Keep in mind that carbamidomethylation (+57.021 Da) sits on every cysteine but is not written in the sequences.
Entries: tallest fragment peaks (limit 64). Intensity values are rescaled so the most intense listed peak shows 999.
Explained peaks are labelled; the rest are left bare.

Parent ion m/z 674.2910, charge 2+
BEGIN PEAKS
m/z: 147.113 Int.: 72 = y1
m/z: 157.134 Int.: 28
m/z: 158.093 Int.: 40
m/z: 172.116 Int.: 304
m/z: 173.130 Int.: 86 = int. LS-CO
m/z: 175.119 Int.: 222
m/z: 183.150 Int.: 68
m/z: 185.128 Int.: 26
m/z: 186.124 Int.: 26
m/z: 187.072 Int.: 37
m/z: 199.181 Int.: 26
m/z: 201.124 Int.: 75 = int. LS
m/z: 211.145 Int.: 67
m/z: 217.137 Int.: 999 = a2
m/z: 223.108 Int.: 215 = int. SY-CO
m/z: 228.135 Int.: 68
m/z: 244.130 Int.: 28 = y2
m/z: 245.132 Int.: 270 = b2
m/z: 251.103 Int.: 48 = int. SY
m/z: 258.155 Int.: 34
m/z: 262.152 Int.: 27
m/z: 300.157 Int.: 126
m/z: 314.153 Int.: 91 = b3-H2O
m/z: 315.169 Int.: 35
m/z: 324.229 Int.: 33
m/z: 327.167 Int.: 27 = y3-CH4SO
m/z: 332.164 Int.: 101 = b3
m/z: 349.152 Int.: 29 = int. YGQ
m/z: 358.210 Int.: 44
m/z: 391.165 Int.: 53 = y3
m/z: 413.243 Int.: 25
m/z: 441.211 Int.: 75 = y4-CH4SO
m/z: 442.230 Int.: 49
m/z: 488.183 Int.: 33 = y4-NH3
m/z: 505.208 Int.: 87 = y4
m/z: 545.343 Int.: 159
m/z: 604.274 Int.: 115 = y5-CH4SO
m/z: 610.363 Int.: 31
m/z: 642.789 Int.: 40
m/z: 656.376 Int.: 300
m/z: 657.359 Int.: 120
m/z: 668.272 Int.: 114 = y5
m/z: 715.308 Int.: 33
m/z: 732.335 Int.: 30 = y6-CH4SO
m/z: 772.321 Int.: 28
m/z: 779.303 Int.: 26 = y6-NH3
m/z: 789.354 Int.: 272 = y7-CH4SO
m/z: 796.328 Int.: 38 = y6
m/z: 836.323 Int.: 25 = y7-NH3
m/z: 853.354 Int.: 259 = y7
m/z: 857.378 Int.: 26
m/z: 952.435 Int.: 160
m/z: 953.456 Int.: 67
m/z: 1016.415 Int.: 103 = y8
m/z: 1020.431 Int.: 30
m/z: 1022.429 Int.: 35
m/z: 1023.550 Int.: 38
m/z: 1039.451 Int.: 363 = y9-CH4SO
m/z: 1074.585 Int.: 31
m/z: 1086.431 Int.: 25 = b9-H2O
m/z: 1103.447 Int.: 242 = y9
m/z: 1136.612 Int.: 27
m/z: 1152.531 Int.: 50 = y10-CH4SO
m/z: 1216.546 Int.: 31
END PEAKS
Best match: MLSYGQYNM[+15.9949]D[-18.0106]K
Confidence in the match: 90%
Theoretical neutral mass: 1346.5635 Da; Bonds covered: 9 of 10; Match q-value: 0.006; Precursor neutral mass: 1346.567 Da; Order not shown by the fragments: M1-L2

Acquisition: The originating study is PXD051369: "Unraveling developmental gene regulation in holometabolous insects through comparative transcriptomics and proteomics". Sample source (organism): Bombyx mori. The sample: material: whole animal; time: pupa, day 3 post-pupation; stage: pupa. Enzymatic digestion was performed using trypsin. Spectra were acquired by HCD fragmentation; the instrument was Orbitrap Exploris 480.